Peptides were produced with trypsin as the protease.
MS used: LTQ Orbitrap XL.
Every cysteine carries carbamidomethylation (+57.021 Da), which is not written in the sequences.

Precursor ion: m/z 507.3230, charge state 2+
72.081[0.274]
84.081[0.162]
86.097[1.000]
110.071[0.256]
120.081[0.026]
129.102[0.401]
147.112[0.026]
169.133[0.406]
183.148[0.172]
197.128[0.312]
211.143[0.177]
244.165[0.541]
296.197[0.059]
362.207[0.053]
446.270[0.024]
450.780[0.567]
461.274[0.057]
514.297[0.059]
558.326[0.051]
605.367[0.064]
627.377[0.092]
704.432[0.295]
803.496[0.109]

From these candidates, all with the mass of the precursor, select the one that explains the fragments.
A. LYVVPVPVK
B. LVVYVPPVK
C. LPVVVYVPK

C = LPVVVYVPK.

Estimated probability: 99%
Fragment annotation: 72.081 -> imm V, 84.081 -> imm K-NH3, 86.097 -> imm L/I, 129.102 -> y_1-H2O, 147.112 -> y_1, 169.133 -> int. PV-CO, 183.148 -> a_2, 197.128 -> int. PV, 211.143 -> b_2, 244.165 -> y_2, 296.197 -> int. PVV, 362.207 -> int. VVY, 450.780 -> y_8++, 461.274 -> int. VVVY, 558.326 -> int. PVVVY, 605.367 -> y_5, 704.432 -> y_6, 803.496 -> y_7